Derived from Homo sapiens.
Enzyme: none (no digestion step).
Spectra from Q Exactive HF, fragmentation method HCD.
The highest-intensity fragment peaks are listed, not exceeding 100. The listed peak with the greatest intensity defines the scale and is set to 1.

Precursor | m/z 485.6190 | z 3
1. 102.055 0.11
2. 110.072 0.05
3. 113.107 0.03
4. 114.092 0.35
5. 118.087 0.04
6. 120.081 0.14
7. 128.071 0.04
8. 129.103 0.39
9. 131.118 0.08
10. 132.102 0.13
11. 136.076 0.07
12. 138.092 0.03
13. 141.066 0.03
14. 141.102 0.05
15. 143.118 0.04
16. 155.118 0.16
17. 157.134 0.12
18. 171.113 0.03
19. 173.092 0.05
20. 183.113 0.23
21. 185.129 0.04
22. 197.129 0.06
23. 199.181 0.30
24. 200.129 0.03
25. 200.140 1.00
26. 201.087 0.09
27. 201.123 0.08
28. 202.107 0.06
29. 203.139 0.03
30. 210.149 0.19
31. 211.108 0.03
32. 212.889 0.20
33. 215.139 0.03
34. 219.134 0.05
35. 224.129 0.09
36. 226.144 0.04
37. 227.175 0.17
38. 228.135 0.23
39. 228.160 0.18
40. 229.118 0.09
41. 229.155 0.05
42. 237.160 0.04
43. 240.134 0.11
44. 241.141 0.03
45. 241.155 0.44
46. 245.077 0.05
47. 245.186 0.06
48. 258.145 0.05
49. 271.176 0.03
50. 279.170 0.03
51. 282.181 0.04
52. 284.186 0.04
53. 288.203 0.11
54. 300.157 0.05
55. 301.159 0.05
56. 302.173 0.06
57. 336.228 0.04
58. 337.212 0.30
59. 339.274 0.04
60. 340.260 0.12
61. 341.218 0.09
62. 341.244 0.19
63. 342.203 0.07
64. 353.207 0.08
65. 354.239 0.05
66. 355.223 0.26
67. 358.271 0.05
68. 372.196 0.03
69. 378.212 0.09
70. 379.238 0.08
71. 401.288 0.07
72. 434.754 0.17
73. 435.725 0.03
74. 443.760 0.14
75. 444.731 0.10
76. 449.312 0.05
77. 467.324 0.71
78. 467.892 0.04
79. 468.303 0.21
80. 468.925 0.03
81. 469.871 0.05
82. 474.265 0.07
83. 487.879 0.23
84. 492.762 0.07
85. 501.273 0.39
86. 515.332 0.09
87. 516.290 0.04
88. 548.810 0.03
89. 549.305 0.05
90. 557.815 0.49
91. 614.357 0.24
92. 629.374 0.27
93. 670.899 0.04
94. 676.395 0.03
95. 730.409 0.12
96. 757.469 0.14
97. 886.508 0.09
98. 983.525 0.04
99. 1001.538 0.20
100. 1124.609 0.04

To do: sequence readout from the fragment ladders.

Precursor neutral mass is 1453.835 Da (m/z 485.6190, charge state 3+).

From the C-terminus, the y series, with water plus one proton (19.018) as its origin:
y1 132.102: +113.084 = L/I
y2 288.203: +156.101 = R
y3 401.288: +113.085 = L/I
y4 515.332: +114.044 = N
y5 629.374: +114.042 = N
y6 757.469: +128.095 = K
y7 886.508: +129.039 = E
y8 1001.538: +115.030 = D
Mass difference, last y ion to MH+: 453.30 = unidentified residues

The b ions, taken from the N-terminus, build up from a proton (1.007):
b2 228.135: +227.128 = a gap (could be A + R, or L/I + N, or Q + V, in either order)
b3 341.218: +113.083 = L/I

Across the two ladders, b 341.218 to the complement of y 1001.538: 113.09 = L/I

From these steps alone: [227.128]LLDEKNNLRL. Leu and Ile weigh the same, so both are written L.

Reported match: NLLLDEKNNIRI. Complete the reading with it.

The gap of 227.128 is NL, calculated 227.127.
Whole peptide: calculated 1453.825 Da, measured 1453.835.

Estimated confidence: 99%
Fragment assignments: {"102.055": "E immonium", "114.092": "y1-H2O", "132.102": "y1", "200.140": "a2", "211.108": "b2-NH3", "228.135": "b2", "271.176": "y2-NH3", "288.203": "y2", "340.260": "internal LLL", "341.218": "b3", "342.203": "internal LLD", "379.238": "y6++", "401.288": "y3", "434.754": "y7-H2O++", "443.760": "y7++", "492.762": "y8-NH3++", "501.273": "y8++", "515.332": "y4", "548.810": "y9-H2O++", "549.305": "y9-NH3++", "557.815": "y9++", "614.357": "y10++", "629.374": "y5", "670.899": "y11++", "757.469": "y6", "886.508": "y7", "983.525": "y8-H2O", "1001.538": "y8"}